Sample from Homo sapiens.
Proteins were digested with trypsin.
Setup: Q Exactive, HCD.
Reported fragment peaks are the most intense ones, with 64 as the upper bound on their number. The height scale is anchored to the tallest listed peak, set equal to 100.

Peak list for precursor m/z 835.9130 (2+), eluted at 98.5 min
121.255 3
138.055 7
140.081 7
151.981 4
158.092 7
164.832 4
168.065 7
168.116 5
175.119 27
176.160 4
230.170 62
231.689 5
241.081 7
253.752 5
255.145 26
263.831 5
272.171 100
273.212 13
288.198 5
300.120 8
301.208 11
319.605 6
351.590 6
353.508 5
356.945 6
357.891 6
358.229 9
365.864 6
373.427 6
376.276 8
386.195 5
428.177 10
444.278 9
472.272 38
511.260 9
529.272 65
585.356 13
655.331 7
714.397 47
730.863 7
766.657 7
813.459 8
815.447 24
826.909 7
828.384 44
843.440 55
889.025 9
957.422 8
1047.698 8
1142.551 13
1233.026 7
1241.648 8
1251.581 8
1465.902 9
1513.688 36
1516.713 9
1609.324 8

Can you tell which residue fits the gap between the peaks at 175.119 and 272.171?
Spacing 97.052 -> proline (P), residue mass 97.053.

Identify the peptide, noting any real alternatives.
(tmt)-AGNLEEPSDQEPR - 99%

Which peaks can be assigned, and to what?
175.119 -> y_1 | 272.171 -> y_2 | 529.272 -> y_4 | 828.384 -> y_7 | 957.422 -> y_8 | 301.208 -> b_1 | 358.229 -> b_2 | 472.272 -> b_3 | 585.356 -> b_4 | 714.397 -> b_5 | 843.440 -> b_6 | 1142.551 -> b_9 | 158.092 -> y_1-NH3 | 255.145 -> y_2-NH3 | 511.260 -> y_4-H2O | 273.212 -> a_1 | 444.278 -> a_3 | 815.447 -> a_6 | 826.909 -> precursor-H2O++ | 300.120 -> int(PSD) | 428.177 -> int(PSDQ) | 230.170 -> whole tag

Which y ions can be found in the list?
y1, y2, y4, y7 and y8.

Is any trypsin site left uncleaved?
The peptide contains none.

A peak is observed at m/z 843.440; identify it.
Peak at m/z 843.440, assigned b_6: the first 6 residues (AGNLEE), charge 1+.